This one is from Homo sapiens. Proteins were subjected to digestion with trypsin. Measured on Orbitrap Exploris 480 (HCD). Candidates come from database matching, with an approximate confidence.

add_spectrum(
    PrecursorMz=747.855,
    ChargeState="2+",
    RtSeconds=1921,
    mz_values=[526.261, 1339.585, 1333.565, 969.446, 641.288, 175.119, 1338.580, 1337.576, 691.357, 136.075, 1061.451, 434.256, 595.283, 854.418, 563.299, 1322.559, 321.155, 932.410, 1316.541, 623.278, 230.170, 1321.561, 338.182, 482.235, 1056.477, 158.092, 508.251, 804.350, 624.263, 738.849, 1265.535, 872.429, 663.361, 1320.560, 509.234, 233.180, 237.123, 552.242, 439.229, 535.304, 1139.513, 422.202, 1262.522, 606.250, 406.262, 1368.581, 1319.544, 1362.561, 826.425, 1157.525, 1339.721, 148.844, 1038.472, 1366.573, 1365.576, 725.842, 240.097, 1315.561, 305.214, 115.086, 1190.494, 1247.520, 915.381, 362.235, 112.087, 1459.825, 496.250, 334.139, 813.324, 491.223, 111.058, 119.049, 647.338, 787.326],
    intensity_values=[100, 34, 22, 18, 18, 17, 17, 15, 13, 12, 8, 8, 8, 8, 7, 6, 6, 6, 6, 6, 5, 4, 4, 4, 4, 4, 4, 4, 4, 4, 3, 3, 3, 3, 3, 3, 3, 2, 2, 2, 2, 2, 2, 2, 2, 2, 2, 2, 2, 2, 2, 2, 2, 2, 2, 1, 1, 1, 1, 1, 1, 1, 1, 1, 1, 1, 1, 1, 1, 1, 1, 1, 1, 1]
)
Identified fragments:
175.119  y1 +R
338.182  y2 +Y
439.229  y3 +T
526.261  y4 +S
641.288  y5 +N[Deamidated]
804.350  y6 +Y
932.410  y7 +Q
1061.451  y8 +E
434.256  b1 +[TMTpro]-E
563.299  b2 +E
691.357  b3 +Q
854.418  b4 +Y
969.446  b5 +N[Deamidated]
1056.477  b6 +S
1157.525  b7 +T
158.092  y1-NH3
321.155  y2-NH3
422.202  y3-NH3
508.251  y4-H2O
509.234  y4-NH3
623.278  y5-H2O
624.263  y5-NH3
787.326  y6-NH3
915.381  y7-NH3
1038.472  b6-H2O
1139.513  b7-H2O
406.262  a1
535.304  a2
663.361  a3
826.425  a4
738.849  precursor-H2O++
112.087  R-NH3 immonium
136.075  Y immonium
305.214  intact tag
Candidates, best first:
1. [TMTpro]-EEQYN[Deamidated]STYR, 0.99
Molecular formula: C58[13C]7H96N14[15N]2O24
Monoisotopic mass: 1493.6959 Da
Intensity explained: 62%
Cleavages seen: 8 of 8
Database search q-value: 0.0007
Measured neutral mass: 1493.695 Da
Order not fixed by the main ion series: none